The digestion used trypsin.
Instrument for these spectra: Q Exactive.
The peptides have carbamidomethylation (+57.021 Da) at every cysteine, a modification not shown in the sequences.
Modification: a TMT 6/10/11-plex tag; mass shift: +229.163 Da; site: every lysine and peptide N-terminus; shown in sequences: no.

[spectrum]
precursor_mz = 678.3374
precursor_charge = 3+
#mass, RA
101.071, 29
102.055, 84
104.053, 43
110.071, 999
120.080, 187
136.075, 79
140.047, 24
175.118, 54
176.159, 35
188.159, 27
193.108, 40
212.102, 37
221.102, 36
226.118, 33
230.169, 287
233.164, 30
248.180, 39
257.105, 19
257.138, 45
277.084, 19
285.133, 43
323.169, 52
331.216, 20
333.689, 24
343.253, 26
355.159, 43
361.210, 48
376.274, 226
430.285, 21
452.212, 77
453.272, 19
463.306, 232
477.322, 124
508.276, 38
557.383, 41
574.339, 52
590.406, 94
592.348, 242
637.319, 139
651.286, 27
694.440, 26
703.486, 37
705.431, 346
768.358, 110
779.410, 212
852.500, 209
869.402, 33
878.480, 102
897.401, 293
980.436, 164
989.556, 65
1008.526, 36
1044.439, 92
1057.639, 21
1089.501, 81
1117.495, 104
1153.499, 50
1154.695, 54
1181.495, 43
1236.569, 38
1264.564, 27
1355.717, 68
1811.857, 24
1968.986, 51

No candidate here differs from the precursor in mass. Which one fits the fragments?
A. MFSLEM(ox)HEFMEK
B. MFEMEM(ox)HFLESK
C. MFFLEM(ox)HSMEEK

Best fit: B

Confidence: very strong
Marked peaks: 376.27 y1; 463.31 y2; 592.35 y3; 705.43 y4; 852.50 y5; 989.56 y6; 361.21 b1; 508.28 b2; 637.32 b3; 768.36 b4; 897.40 b5; 1044.44 b6; 1181.50 b7; 574.34 y3-H2O; 980.44 b6-CH4SO; 1117.50 b7-CH4SO; 1264.56 b8-CH4SO; 869.40 a5; 1153.50 a7; 257.14 int. HF-CO; 277.08 int. EM(ox); 285.13 int. HF; 102.06 immonium E; 104.05 immonium M; 110.07 immonium H; 120.08 immonium F; 230.17 cleaved tag